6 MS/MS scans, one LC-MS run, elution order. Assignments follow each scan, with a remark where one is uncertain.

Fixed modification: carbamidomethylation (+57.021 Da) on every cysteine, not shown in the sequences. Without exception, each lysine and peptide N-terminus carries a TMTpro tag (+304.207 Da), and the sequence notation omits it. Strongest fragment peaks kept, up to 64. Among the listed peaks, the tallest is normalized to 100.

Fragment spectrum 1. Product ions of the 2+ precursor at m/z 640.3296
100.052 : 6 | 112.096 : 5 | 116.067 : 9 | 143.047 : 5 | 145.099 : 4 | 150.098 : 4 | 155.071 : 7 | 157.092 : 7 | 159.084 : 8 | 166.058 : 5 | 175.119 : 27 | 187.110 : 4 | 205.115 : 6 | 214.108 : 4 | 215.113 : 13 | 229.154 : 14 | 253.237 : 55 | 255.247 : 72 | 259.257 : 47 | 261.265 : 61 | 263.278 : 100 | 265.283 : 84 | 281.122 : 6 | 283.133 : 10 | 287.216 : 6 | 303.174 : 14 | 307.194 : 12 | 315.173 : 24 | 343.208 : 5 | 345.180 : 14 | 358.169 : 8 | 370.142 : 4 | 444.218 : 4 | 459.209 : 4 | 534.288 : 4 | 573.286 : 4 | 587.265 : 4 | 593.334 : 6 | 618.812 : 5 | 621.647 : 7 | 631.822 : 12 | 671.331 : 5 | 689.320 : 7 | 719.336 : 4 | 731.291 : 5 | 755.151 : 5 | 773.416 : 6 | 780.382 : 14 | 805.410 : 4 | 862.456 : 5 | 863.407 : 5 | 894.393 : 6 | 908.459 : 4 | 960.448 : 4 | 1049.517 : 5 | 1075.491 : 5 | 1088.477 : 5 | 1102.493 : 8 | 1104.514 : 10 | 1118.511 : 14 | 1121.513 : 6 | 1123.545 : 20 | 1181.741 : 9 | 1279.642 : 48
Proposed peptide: NDVGTADAGR, possible
Labelled peaks: 175.12 (y1), 215.11 (y2-NH3), 303.17 (y3), 534.29 (b2), 631.82 (p-NH3^2), 773.42 (b5-H2O), 862.46 (b6), 960.45 (b7-NH3)

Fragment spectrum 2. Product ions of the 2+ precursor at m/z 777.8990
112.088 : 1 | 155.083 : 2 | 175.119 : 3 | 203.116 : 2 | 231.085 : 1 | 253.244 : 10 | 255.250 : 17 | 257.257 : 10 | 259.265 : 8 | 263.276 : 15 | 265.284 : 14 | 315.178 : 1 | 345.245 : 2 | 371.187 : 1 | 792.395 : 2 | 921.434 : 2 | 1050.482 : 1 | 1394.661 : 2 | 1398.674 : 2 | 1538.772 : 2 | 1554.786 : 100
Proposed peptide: TVEEQASTTER, probable
Mods: only the fixed ones | Formula: C57[13C]7H108N16[15N]2O26 | Calculated mass: 1553.7858 Da | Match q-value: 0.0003
Labelled peaks: 112.09 (Imm-R-NH3), 175.12 (y1), 792.40 (y7), 921.43 (y8), 1050.48 (y9), 1554.79 (p)

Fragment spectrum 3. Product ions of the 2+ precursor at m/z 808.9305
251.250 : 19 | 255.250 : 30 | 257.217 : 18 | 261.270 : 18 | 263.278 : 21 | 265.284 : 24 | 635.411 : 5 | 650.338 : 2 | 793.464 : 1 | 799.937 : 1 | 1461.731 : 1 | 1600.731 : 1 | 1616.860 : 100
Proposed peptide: ETDSSSAPSK, likely
Labelled peaks: 635.41 (y3), 650.34 (b3), 793.46 (y5), 799.94 (p-H2O^2), 1616.86 (p)

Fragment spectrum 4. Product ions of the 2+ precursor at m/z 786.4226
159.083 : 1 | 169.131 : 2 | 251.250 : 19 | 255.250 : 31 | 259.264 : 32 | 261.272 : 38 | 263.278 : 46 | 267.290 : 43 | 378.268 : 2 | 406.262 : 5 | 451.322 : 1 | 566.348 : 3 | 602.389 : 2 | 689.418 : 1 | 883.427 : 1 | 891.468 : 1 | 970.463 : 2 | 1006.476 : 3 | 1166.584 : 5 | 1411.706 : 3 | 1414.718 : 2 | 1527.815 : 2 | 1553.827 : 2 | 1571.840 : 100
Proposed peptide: TPVSSDDDK, probable
Mods: only the fixed ones | Formula: C54[13C]14H112N12[15N]4O25 | Calculated mass: 1570.8336 Da | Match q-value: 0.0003
Labelled peaks: 378.27 (a1), 406.26 (b1), 451.32 (y1), 566.35 (y2), 602.39 (b3), 689.42 (b4), 883.43 (y5), 891.47 (b6), 970.46 (y6), 1166.58 (y8), 1571.84 (p)

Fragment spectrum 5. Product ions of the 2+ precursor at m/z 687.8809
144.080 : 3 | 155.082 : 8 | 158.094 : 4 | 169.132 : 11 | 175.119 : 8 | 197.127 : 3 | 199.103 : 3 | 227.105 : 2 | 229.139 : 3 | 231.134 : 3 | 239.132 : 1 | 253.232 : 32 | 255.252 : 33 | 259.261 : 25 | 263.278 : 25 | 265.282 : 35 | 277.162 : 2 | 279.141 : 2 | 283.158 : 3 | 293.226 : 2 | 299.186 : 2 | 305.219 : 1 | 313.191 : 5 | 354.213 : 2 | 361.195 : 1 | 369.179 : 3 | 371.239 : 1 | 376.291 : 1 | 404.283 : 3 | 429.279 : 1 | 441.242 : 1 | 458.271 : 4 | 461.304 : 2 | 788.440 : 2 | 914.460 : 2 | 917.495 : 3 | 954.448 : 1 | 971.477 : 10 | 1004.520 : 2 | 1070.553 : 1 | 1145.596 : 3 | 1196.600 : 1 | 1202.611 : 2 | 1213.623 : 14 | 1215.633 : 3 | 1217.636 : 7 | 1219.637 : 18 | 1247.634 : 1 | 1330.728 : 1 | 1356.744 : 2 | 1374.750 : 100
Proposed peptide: VGPETESPVR, probable
Mods: only the fixed ones | Formula: C53[13C]7H100N14[15N]2O20 | Calculated mass: 1373.7475 Da | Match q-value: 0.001 | Protein's organism: Cricetulus griseus
Labelled peaks: 158.09 (y1-NH3), 175.12 (y1), 354.21 (y3-NH3), 371.24 (y3), 376.29 (a1), 404.28 (b1), 441.24 (y4-NH3), 458.27 (y4), 461.30 (b2), 788.44 (b5), 914.46 (y8), 917.50 (b6), 954.45 (y9-NH3), 971.48 (y9), 1004.52 (b7), 1374.75 (p)

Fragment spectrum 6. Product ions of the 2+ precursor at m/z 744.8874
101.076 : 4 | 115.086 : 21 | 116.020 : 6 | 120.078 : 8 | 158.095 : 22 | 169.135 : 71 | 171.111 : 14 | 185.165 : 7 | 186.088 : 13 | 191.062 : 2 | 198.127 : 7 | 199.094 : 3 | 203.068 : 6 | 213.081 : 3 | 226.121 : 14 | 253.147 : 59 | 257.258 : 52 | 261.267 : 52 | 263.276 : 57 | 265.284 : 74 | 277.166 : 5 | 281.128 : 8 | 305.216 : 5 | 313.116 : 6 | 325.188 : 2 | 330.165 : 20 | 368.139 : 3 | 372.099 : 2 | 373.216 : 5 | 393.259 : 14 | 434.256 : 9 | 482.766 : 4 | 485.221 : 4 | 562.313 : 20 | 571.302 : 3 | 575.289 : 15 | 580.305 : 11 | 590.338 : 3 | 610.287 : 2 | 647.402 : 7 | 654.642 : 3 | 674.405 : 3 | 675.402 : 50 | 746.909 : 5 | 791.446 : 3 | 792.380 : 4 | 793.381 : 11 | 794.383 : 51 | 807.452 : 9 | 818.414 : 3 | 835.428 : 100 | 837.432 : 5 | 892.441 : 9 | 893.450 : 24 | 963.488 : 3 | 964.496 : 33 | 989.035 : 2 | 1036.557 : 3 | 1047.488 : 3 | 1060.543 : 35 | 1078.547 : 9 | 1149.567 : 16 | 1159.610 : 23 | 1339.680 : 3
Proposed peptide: EQICPQVPVD, confident
Mods: only the fixed ones | Formula: C58[13C]7H106N14[15N]2O21S | Calculated mass: 1487.7615 Da | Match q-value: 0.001 | Protein's organism: Cricetulus griseus
Labelled peaks: 305.22 (tag ion), 325.19 (PQV internal), 330.17 (y3), 434.26 (b1), 562.31 (b2), 647.40 (a3), 675.40 (b3), 818.41 (b4-NH3), 835.43 (b4), 1060.54 (b6), 1159.61 (b7)

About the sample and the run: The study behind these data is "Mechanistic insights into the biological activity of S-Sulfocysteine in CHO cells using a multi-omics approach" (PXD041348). The sample derives from Cricetulus griseus. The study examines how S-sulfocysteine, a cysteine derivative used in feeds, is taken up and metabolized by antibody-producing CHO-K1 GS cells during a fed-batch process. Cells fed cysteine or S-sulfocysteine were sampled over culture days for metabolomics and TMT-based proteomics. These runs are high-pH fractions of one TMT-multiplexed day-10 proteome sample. Recorded for this sample: run type: fraction series; strain: CHO-K1 GS; material: cells; extract: tryptic peptides, high pH reversed-phase fraction; fraction: fraction 1. Enzyme used for proteolysis: trypsin. Data acquired on timsTOF Pro.